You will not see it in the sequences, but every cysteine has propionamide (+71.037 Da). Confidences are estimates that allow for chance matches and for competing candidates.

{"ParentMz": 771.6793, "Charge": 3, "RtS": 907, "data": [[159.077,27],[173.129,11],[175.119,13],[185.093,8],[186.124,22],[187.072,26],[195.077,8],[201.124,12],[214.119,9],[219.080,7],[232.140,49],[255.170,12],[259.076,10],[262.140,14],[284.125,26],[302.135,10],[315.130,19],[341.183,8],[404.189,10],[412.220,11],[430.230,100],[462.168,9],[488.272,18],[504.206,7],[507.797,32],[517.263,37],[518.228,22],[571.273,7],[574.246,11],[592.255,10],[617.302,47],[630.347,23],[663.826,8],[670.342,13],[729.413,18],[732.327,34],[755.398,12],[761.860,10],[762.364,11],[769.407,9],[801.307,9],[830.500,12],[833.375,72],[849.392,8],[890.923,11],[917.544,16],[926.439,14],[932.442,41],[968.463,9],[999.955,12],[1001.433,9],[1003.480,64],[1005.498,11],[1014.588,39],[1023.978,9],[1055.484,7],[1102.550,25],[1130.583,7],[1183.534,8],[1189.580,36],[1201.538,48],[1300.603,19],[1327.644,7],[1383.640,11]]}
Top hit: GEQM[+15.9949]ASYFGHSVAVTDVNGDGR
Probability: 0.99
Elemental formula: C96H145N29O36S
Precursor error: +1.4 ppm
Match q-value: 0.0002
Fragment annotation: a2 = 159.077 | internal VT-CO = 173.129 | y1 = 175.119 | internal VN-CO = 186.124 | b2 = 187.072 | internal VT = 201.124 | internal VN = 214.119 | internal M[+15.9949]A = 219.080 | y2 = 232.140 | b3 = 315.130 | y4 = 404.189 | b4 = 462.168 | y5 = 518.228 | y6 = 617.302 | y13++ = 663.826 | y7 = 732.327 | y8 = 833.375 | y17++ = 890.923 | y18++ = 926.439 | y9 = 932.442 | y19++ = 999.955 | y10 = 1003.480 | y11 = 1102.550 | y12 = 1189.580

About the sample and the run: The biological material was derived from Homo sapiens. Experimental condition: material: cerebral thrombus; clinical group: acute ischemic stroke with large vessel occlusion; treatment: mechanical thrombectomy; extract: gel portion 130-40 kDa, in-gel tryptic digest. Proteins were cut into peptides with trypsin. Instrument: Q Exactive (fragmentation by HCD).